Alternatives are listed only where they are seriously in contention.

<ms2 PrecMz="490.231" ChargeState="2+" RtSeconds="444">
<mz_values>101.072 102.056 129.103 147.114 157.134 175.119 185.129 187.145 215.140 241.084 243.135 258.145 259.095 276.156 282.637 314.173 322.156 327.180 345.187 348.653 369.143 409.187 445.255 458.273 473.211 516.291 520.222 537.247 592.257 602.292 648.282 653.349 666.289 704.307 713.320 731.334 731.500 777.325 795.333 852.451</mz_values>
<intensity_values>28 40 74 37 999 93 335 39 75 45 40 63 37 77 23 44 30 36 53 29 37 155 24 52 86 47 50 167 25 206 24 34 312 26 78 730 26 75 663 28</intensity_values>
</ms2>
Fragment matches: 175.12 y1 +R; 322.16 y2 +M(ox); 409.19 y3 +S; 537.25 y4 +Q; 666.29 y5 +E; 795.33 y6 +E; 185.13 b2 +AI; 314.17 b3 +E; 345.19 y3-CH4SO; 520.22 y4-NH3; 602.29 y5-CH4SO; 648.28 y5-H2O; 731.33 y6-CH4SO; 777.33 y6-H2O; 157.13 a2; 215.14 internal-IE-CO; 241.08 internal-EE-H2O; 243.14 internal-IE; 259.10 internal-EE; 101.07 immonium Q; 102.06 immonium E
Putative IDs:
1) AIEEQSM(ox)R	99%
PTMs: oxidation on M7 | Chemical formula: C38H66N12O16S | Theoretical neutral mass: 978.4440 Da | Cleavages seen: 6 of 7

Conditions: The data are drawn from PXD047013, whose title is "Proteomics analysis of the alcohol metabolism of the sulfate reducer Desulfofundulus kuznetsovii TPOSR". This sample is of Desulfofundulus sp. TPOSR origin. The sample: strain: TPOSR (DSM 110707); genome: GCF_011393055.1; material: cells; treatment: lactate (20 mM) as electron donor; time: mid-exponential phase. Protease: trypsin. Spectra were recorded on Orbitrap Exploris 480 using HCD fragmentation.